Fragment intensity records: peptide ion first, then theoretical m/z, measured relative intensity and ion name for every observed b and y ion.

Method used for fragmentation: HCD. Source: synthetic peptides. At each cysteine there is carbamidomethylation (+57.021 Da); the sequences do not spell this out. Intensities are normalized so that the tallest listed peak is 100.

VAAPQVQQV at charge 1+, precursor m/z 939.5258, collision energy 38
-----
(118.086, 14.1) (y1)
(171.113, 100.0) (b2)
(242.150, 53.5) (b3)
(246.145, 68.0) (y2)
(339.203, 12.5) (b4)
(374.203, 27.4) (y3)
(467.261, 58.0) (b5)
(473.272, 5.6) (y4)
(566.330, 15.7) (b6)
(698.383, 27.1) (y6)
-----

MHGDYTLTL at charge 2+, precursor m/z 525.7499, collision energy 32
-----
(132.102, 50.0) (y1)
(233.150, 100.0) (y2)
(269.107, 45.9) (b2)
(326.128, 6.6) (b3)
(353.137, 2.7) (b6(2+))
(441.155, 17.9) (b4)
(460.203, 3.7) (b8(2+))
(604.218, 23.4) (b5)
(705.266, 61.0) (b6)
(818.350, 43.6) (b7)
(919.398, 6.8) (b8)
-----

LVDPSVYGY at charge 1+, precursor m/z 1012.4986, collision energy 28
-----
(182.081, 2.8) (y1)
(213.160, 8.3) (b2)
(239.103, 3.6) (y2)
(328.187, 29.7) (b3)
(402.166, 18.4) (y3)
(425.239, 6.5) (b4)
(501.234, 7.6) (y4)
(512.271, 45.1) (b5)
(588.266, 2.3) (y5)
(611.340, 82.9) (b6)
(685.319, 100.0) (y6)
(774.403, 50.5) (b7)
(800.346, 17.9) (y7)
(831.425, 17.2) (b8)
-----

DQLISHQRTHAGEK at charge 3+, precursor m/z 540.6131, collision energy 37
-----
(147.113, 17.9) (y1)
(244.093, 100.0) (b2)
(276.155, 4.4) (y2)
(333.177, 19.6) (y3)
(357.177, 15.8) (b3)
(399.714, 2.2) (y7(2+))
(404.214, 22.9) (y4)
(463.744, 7.4) (y8(2+))
(470.261, 1.2) (b4)
(532.273, 29.7) (y9(2+))
(541.273, 7.1) (y5)
(575.789, 84.5) (y10(2+))
(608.813, 1.1) (b10(2+))
(632.331, 67.2) (y11(2+))
(642.321, 6.1) (y6)
(672.842, 1.7) (b12(2+))
(688.873, 54.1) (y12(2+))
(694.352, 1.4) (b6)
(737.363, 1.9) (b13(2+))
(798.422, 10.2) (y7)
(926.480, 13.8) (y8)
(1063.539, 5.0) (y9)
(1150.571, 10.6) (y10)
-----

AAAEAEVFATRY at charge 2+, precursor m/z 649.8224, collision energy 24
-----
(143.081, 26.2) (b2)
(182.081, 4.6) (y1)
(214.119, 32.0) (b3)
(338.182, 14.4) (y2)
(343.161, 42.2) (b4)
(378.706, 0.4) (y6(2+))
(414.198, 24.4) (b5)
(439.230, 22.6) (y3)
(443.227, 0.6) (y7(2+))
(478.745, 1.1) (y8(2+))
(510.267, 43.1) (y4)
(543.241, 30.5) (b6)
(559.285, 17.1) (b11(2+))
(578.785, 11.3) (y10(2+))
(614.304, 6.3) (y11(2+))
(642.309, 29.3) (b7)
(657.336, 100.0) (y5)
(756.404, 55.9) (y6)
(789.378, 11.2) (b8)
(860.415, 6.2) (b9)
(885.446, 58.0) (y7)
(956.484, 59.7) (y8)
(961.463, 2.3) (b10)
(1085.526, 21.6) (y9)
(1117.564, 3.6) (b11)
(1156.563, 15.6) (y10)
(1227.600, 0.7) (y11)
-----

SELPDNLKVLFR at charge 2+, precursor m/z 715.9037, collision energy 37
-----
(175.119, 18.8) (y1)
(217.082, 100.0) (b2)
(322.187, 9.8) (y2)
(330.166, 4.1) (b3)
(435.271, 20.1) (y3)
(445.285, 9.3) (y7(2+))
(502.798, 10.7) (y8(2+))
(534.340, 34.2) (y4)
(551.324, 45.9) (y9(2+))
(607.866, 5.8) (y10(2+))
(662.435, 41.9) (y5)
(775.519, 17.1) (y6)
(889.562, 38.7) (y7)
(996.536, 0.5) (b9)
(1004.589, 25.4) (y8)
(1101.641, 98.4) (y9)
(1214.726, 6.0) (y10)
-----

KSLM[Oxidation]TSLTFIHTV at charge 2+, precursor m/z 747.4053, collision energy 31
-----
(110.071, 100.0) (imm(H))
(219.134, 13.0) (y2)
(329.218, 4.2) (b3)
(356.193, 66.8) (y3)
(577.301, 6.3) (b5)
(638.342, 52.8) (b11(2+))
(688.866, 49.2) (b12(2+))
(777.417, 5.7) (b7)
(878.465, 11.4) (b8)
(1018.557, 5.2) (y9)
(1025.534, 31.6) (b9)
(1138.618, 85.1) (b10)
-----

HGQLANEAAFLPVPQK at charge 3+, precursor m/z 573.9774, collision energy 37
-----
(147.113, 15.1) (y1)
(195.088, 3.8) (b2)
(218.619, 0.6) (b4(2+))
(275.171, 4.5) (y2)
(284.676, 3.2) (y5(2+))
(311.159, 2.5) (b6(2+))
(323.146, 6.9) (b3)
(341.218, 0.5) (y6(2+))
(372.224, 100.0) (y3)
(375.680, 18.9) (b7(2+))
(411.199, 4.7) (b8(2+))
(436.230, 13.9) (b4)
(471.293, 3.3) (y4)
(507.267, 17.2) (b5)
(568.345, 22.2) (y5)
(621.310, 16.1) (b6)
(681.429, 5.5) (y6)
(750.353, 21.7) (b7)
(821.390, 11.3) (b8)
(828.498, 4.0) (y7)
(892.427, 16.8) (b9)
(899.535, 3.7) (y8)
(1039.496, 4.9) (b10)
(1152.580, 0.5) (b11)
-----

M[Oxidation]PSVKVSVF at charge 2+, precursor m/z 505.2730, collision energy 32
-----
(166.086, 100.0) (y1)
(245.095, 22.9) (b2)
(265.155, 17.9) (y2)
(332.127, 5.1) (b3)
(422.733, 4.6) (b8(2+))
(431.196, 6.0) (b4)
(431.755, 11.6) (y8(2+))
(559.291, 7.0) (b5)
(579.350, 9.7) (y5)
(658.359, 13.0) (b6)
(678.419, 8.3) (y6)
(745.391, 14.2) (b7)
(765.451, 13.0) (y7)
(844.460, 4.2) (b8)
(862.503, 15.1) (y8)
-----

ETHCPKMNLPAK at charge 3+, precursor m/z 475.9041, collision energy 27
-----
(147.113, 83.9) (y1)
(158.105, 1.5) (y3(2+))
(218.150, 22.2) (y2)
(231.098, 11.0) (b2)
(315.203, 74.7) (y3)
(337.189, 6.7) (y6(2+))
(368.156, 29.8) (b3)
(377.171, 2.2) (b6(2+))
(401.236, 10.8) (y7(2+))
(428.287, 15.1) (y4)
(442.691, 2.8) (b7(2+))
(449.763, 61.0) (y8(2+))
(499.713, 6.1) (b8(2+))
(528.187, 12.0) (b4)
(529.778, 100.0) (y9(2+))
(542.330, 34.8) (y5)
(556.255, 14.4) (b9(2+))
(598.307, 99.7) (y10(2+))
(604.781, 7.1) (b10(2+))
(640.300, 21.3) (b11(2+))
(648.831, 26.1) (y11(2+))
(673.370, 45.0) (y6)
(801.465, 5.9) (y7)
(898.518, 18.7) (y8)
(1058.549, 4.9) (y9)
(1111.502, 3.6) (b9)
-----

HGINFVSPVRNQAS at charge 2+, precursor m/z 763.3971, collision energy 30
-----
(195.088, 100.0) (b2)
(308.172, 52.8) (b3)
(422.215, 27.3) (b4)
(554.307, 6.2) (b10(2+))
(569.283, 34.7) (b5)
(575.290, 9.6) (y5)
(611.328, 4.3) (b11(2+))
(666.357, 3.4) (y12(2+))
(668.352, 34.7) (b6)
(674.358, 2.1) (y6)
(675.357, 28.9) (b12(2+))
(710.876, 37.8) (b13(2+))
(755.383, 45.9) (b7)
(771.411, 45.9) (y7)
(858.443, 84.2) (y8)
(951.505, 4.1) (b9)
(957.511, 48.4) (y9)
(1104.580, 27.3) (y10)
(1107.606, 1.8) (b10)
(1218.623, 58.1) (y11)
(1331.707, 31.4) (y12)
(1388.728, 43.7) (y13)
-----

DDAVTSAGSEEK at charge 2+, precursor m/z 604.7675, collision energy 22
-----
(147.113, 2.5) (y1)
(231.061, 16.1) (b2)
(276.155, 2.4) (y2)
(302.098, 74.5) (b3)
(401.167, 46.4) (b4)
(404.688, 1.3) (y8(2+))
(405.198, 1.9) (y3)
(454.222, 2.3) (y9(2+))
(489.741, 4.8) (y10(2+))
(492.230, 3.2) (y4)
(502.214, 13.4) (b5)
(547.254, 0.7) (y11(2+))
(549.251, 17.1) (y5)
(589.246, 3.4) (b6)
(620.289, 13.0) (y6)
(660.284, 2.7) (b7)
(707.321, 28.2) (y7)
(717.305, 1.5) (b8)
(804.337, 0.9) (b9)
(808.368, 100.0) (y8)
(907.437, 18.2) (y9)
(978.474, 6.4) (y10)
(1062.422, 0.9) (b11)
-----

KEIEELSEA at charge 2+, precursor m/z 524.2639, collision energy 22
-----
(219.098, 23.4) (y2)
(258.145, 1.7) (b2)
(306.130, 32.3) (y3)
(315.161, 0.9) (b5(2+))
(371.229, 13.7) (b3)
(371.703, 6.9) (b6(2+))
(415.219, 13.1) (b7(2+))
(419.214, 10.9) (y4)
(479.740, 14.0) (b8(2+))
(500.271, 15.0) (b4)
(548.256, 5.9) (y5)
(629.314, 33.9) (b5)
(677.299, 4.8) (y6)
(742.398, 100.0) (b6)
(790.383, 1.5) (y7)
(829.430, 77.7) (b7)
(958.473, 64.7) (b8)
-----

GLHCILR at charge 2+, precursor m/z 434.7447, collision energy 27
-----
(171.113, 2.2) (b2)
(175.119, 7.7) (y1)
(288.203, 4.0) (y2)
(308.172, 10.7) (b3)
(349.692, 100.0) (y5(2+))
(401.287, 8.6) (y3)
(406.234, 4.6) (y6(2+))
(468.202, 2.4) (b4)
(561.318, 51.2) (y4)
(581.286, 2.2) (b5)
(694.370, 1.4) (b6)
(698.377, 22.7) (y5)
-----